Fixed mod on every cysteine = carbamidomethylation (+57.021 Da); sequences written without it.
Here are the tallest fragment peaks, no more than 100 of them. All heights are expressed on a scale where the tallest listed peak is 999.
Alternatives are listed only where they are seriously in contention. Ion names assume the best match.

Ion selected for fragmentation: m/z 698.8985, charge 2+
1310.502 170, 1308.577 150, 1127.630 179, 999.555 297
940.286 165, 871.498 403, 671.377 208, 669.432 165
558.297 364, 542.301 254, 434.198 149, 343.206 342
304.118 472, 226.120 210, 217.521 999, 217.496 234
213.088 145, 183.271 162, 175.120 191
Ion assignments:
- y(1) +R, 175.120
- y(3) +PA, 343.206
- y(5) +SQ, 558.297
- y(6) +L, 671.377
- y(8) +SL, 871.498
- y(9) +Q, 999.555
- y(10) +Q, 1127.630
ID: VGIQQSLLSQPAR [0.99]
Modifications: none
Elemental formula: C60H105N19O19
Matched intensity: 38%
Backbone bonds with an ion: 7 of 12
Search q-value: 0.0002
Source protein: Polymerase delta-interacting protein 3 (POLDIP3, A7YW33)
Taxon: Bos taurus
Order taken from the database: V1-I3, S6-L7, S9-Q10, P11-A12

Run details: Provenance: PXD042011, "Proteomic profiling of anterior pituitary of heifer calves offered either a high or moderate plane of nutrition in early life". This one is from Bos taurus. Conditions of this sample: material: anterior pituitary; time: 21 weeks of age. Enzyme: trypsin. These are HCD spectra acquired on Q Exactive HF.